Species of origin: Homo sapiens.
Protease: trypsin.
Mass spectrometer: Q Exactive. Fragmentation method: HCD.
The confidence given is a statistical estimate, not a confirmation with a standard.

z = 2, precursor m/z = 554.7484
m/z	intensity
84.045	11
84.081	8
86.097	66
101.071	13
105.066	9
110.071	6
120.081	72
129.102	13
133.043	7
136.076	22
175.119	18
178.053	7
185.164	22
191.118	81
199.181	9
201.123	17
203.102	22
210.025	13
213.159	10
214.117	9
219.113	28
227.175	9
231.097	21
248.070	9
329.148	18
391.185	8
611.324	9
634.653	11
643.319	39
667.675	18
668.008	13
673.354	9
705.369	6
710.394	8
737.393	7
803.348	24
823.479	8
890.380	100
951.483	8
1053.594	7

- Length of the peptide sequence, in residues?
  It contains 9 residues.

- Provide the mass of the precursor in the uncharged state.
  With 1.00728 as the proton mass, (m/z − 1.00728) × 2 = 1107.482 Da.

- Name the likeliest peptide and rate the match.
  1. AFSC(+57.02)SSFFR 0.99

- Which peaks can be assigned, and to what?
  y1 at 175.119 | y5 at 643.319 | y6 at 803.348 | y7 at 890.380 | b2 at 219.113 | a2 at 191.118 | int. SC(+57.02) at 248.070 | imm. F at 120.081 | imm. C(cam) at 133.043